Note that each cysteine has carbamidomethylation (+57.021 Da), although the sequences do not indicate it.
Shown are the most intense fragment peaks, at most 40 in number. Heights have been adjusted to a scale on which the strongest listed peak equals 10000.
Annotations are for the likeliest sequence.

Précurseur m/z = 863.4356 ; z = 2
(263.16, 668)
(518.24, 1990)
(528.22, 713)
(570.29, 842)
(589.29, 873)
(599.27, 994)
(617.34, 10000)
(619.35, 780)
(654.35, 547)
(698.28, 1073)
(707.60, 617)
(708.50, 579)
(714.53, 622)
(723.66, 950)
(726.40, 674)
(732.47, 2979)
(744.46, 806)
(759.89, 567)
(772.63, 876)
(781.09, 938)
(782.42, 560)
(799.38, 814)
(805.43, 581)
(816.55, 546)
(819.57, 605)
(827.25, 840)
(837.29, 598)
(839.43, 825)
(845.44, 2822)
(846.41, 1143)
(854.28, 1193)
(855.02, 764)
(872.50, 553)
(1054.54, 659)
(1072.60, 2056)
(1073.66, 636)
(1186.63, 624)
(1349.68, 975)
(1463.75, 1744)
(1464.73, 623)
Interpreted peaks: 263.16: y2; 654.35: y5; 799.38: y13^2; 744.46: b6; 872.50: b7; 1072.60: b9; 1186.63: b10; 1349.68: b11; 1463.75: b12; 732.47: b12^2; 781.09: b13^2; 837.29: y7-NH3; 726.40: b6-H2O; 1054.54: b9-H2O; 617.34: a5; 1073.66: b9+i; 1464.73: b12+i
Plausible peptides: {"KMQEKVQSINYNPF": "almost certain, 99%"}
Theoretical neutral mass: 1724.8556 Da
Error: +0.6 ppm
Explained intensity: 55%
Bond coverage: 8 of 13
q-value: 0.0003
Protein: Olfactomedin-4 (OLFM4, Q6UX06)
Location: 473-486
Organism: Homo sapiens
Observed mass: 1724.857 Da

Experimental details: The sample derives from Homo sapiens. Recorded for this sample: method: Orbitrap Fusion Lumos, chymotrypsin digest, CID. Protein cleavage by chymotrypsin. Peptides were fragmented with CID. The fragment scans are low resolution (about ±0.5 m/z).